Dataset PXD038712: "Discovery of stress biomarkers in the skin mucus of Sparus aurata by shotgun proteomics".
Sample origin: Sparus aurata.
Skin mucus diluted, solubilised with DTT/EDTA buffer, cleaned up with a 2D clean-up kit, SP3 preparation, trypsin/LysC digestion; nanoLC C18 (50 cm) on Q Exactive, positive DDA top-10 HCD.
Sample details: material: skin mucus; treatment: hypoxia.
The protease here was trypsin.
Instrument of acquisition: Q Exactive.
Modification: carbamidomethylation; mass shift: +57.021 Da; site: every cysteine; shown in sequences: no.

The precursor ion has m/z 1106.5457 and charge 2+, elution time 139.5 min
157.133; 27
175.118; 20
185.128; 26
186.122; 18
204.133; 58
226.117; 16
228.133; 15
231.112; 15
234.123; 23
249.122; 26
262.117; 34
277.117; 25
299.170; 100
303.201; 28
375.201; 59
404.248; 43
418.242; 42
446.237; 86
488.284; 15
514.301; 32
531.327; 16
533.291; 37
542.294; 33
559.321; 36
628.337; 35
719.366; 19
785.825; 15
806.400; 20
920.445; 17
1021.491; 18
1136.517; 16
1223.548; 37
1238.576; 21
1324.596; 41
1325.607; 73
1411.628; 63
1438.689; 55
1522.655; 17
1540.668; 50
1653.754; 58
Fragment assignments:
157.133  a2
185.128  b2
186.122  y2-H2O
204.133  y2
228.133  internal IN
234.123  internal NF-CO
262.117  internal NF
299.170  b3
303.201  y3
375.201  internal INF
404.248  y4
418.242  a4
446.237  b4
488.284  internal INFL
531.327  a5
533.291  y5
542.294  b5-NH3
559.321  b5
719.366  y6
806.400  y7
920.445  y8
1021.491  y9
1136.517  y10
1223.548  y11
1324.596  y12
1411.628  y13
1522.655  y14-H2O
1540.668  y14
1653.754  y15
Candidates: {"AINFLLESTSDTNSWETVGK": 0.99}
Modified residues: none
Molecular formula: C97H150N24O35
Monoisotopic mass: 2211.0695 Da
Matched intensity: 76%
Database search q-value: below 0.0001
Protein match: Ubiquitin associated protein 2b (LOC115581831, A0A671VN86)
Location: 84-103
Neutral mass: 2211.077 Da